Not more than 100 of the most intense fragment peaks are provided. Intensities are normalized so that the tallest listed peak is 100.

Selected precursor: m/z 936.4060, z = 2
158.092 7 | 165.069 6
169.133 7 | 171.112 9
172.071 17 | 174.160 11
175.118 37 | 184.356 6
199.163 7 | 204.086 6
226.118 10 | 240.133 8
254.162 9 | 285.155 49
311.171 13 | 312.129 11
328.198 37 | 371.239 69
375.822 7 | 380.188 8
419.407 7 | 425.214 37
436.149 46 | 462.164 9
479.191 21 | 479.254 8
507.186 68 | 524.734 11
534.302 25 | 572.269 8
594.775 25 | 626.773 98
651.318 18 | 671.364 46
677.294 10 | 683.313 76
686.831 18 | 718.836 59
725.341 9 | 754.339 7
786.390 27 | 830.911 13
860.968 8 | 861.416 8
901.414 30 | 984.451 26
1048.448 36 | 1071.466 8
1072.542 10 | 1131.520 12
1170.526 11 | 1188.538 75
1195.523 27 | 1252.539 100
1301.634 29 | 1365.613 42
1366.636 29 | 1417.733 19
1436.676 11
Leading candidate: NGLC[+47.9847]ALGFM[+15.9949]DDHYPVR, high, 90%
PTMs: trioxidation on C4 and oxidation on M9
Monoisotopic mass: 1870.7978 Da
Mass error: -0.2 ppm
Bond coverage: 13 of 15
Peak labels: y1-NH3 (158.092), int(GL) (171.112), b2 (172.071), y1 (175.118), b3 (285.155), y3 (371.239), b4 (436.149), a5 (479.191), b5 (507.186), y8 2+ (524.734), y4 (534.302), y10-CH4SO 2+ (594.775), y10 2+ (626.773), y11-CH4SO 2+ (651.318), y5 (671.364), b7 (677.294), y11 2+ (683.313), y12-CH4SO 2+ (686.831), y12 2+ (718.836), y6 (786.390), y7 (901.414), y8-CH4SO (984.451), y8 (1048.448), y9-CH4SO (1131.520), y10-CH4SO (1188.538), y9 (1195.523), y10 (1252.539), y11 (1365.613)

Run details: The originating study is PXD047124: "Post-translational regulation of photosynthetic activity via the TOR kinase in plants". Sample source (organism): Nicotiana benthamiana. Experimental condition: material: leaf; treatment: biotin labelling; extract: streptavidin enrichment of biotinylated proteins. Cleavage enzyme: trypsin. Mass spectrometer: Q Exactive. Fragmentation method: HCD.